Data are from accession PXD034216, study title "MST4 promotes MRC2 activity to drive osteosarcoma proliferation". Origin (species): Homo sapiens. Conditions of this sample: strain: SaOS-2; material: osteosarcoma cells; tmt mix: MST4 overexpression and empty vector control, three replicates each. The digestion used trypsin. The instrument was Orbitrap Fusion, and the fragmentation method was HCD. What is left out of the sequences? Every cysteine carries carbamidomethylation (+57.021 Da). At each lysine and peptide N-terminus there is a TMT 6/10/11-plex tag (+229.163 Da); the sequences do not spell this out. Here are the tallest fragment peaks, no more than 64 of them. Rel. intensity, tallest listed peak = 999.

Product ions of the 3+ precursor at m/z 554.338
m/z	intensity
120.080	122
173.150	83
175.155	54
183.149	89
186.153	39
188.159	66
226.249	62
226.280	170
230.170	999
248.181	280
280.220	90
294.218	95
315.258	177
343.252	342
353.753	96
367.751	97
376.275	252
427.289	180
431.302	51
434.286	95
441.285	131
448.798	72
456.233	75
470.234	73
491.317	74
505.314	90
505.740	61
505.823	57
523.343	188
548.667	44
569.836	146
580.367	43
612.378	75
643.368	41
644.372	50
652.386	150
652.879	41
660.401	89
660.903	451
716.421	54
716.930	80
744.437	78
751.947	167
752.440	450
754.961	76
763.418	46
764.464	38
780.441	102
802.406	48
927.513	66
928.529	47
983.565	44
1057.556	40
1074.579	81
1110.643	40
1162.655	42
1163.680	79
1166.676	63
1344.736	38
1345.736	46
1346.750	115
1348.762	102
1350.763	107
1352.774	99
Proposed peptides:
#1 KFFQEFK | 0.99
Elemental formula: C73[13C]12H128N13[15N]3O17
Calculated mass: 1659.9957 Da
Matched intensity: 36%
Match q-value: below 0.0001
Protein: UBX domain-containing protein 6 (UBXN6, Q9BZV1)
Position in protein: 3-9
Observed mass: 1659.992 Da
Order taken from the database: none
Ions assigned: 376.275: y1; 523.343: y2; 652.386: y3; 780.441: y4; 927.513: y5; 1074.579: y6; 294.218: b1++; 367.751: b2++; 441.285: b3++; 505.314: b4++; 569.836: b5++; 643.368: b6++; 763.418: y4-NH3; 1057.556: y6-NH3; 548.667: p-NH3+++; 120.080: imm F; 230.170: tag ion